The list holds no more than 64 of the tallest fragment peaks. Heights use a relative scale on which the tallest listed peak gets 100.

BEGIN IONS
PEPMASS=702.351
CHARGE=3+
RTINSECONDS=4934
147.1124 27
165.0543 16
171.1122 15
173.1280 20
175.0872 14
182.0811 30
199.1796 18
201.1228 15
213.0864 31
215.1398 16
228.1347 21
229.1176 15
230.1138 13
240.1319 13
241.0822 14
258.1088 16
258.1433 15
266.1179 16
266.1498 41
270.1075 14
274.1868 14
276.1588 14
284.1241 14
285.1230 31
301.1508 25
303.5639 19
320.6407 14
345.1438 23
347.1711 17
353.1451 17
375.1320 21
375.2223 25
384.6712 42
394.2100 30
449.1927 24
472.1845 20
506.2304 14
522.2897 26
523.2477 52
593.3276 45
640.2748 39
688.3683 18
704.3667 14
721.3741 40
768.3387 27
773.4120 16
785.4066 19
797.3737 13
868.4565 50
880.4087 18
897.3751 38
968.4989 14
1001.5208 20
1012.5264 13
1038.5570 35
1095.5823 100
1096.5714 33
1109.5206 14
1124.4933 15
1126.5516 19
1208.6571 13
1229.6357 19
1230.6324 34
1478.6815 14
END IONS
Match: EC(pam)APPAQELGGLFQAFVEK
ID confidence: 98%
Close rivals: -
Formula: C95H145N23O29S
Intensity explained: 46%
Order taken from the database: E1-A3, P5-A6, F13-Q14
Assignments: 1095.5823 -> y(10)+ | 523.2477 -> int. PPAQE | 868.4565 -> y(7)+ | 593.3276 -> y(5)+ | 266.1498 -> int. APP | 640.2748 -> b(6)+ | 897.3751 -> b(8)+ | 1038.5570 -> y(9)+ | 394.2100 -> int. PPAQ | 768.3387 -> b(7)+ | 147.1124 -> y(1)+ | 522.2897 -> y(4)+ | 375.2223 -> y(3)+ | 228.1347 -> int. LGG | 375.1320 -> b(3)+ | 472.1845 -> b(4)+ | 347.1711 -> int. FQA | 1124.4933 -> b(11)+ | 258.1433 -> y(2)-H2O+ | 704.3667 -> y(6)-NH3+ | 276.1588 -> y(2)+ | 1208.6571 -> y(11)+

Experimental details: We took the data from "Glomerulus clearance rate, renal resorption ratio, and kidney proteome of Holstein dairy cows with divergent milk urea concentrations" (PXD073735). The analysed material came from Bos taurus. Recorded for this sample: strain: German Holstein; material: kidney cortex and medulla; medium: total mixed ration, 15% crude protein. The digestion used trypsin. Acquired on Q Exactive HF.